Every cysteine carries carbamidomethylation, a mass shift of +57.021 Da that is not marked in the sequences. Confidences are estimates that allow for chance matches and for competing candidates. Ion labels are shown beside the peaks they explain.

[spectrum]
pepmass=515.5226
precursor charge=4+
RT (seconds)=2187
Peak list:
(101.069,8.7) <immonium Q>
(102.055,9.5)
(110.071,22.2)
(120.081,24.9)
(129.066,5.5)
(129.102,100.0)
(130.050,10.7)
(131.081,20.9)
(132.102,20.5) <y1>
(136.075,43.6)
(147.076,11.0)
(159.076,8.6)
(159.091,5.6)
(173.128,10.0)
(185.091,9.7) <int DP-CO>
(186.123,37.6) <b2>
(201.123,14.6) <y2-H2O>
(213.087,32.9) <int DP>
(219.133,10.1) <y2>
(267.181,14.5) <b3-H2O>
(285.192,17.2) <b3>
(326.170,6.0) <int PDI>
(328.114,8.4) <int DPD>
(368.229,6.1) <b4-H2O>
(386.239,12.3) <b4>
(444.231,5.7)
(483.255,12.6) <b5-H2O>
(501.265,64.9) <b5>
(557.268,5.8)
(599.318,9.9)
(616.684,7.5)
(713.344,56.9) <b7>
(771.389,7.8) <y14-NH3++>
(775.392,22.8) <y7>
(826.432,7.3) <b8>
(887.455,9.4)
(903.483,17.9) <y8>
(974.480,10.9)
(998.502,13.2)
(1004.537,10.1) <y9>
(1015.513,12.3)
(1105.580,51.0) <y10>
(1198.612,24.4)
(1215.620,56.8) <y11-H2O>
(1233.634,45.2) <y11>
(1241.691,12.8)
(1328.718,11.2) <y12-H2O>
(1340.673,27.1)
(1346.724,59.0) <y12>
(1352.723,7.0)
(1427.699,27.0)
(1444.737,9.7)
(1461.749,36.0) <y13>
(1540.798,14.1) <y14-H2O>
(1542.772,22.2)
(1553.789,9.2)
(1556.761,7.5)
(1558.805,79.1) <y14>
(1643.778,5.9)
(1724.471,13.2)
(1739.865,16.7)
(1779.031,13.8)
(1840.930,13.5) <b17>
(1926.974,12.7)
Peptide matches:
  GKVTDPDIQTTKGRDLDSL: almost certain
Elemental formula: C86H147N25O33
Calculated mass: 2058.0593 Da
From protein: Serpin I2 (Serpini2, Q9JK88)
Residues: 387-405
Measured neutral mass: 2058.061 Da

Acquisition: Sample source (organism): Mus musculus. Sample conditions: material: pancreas; extract: peptides, guanidine HCl extraction and solid phase extraction, reduced and alkylated. The peptides were analyzed without enzymatic digestion. Acquisition instrument: Q Exactive.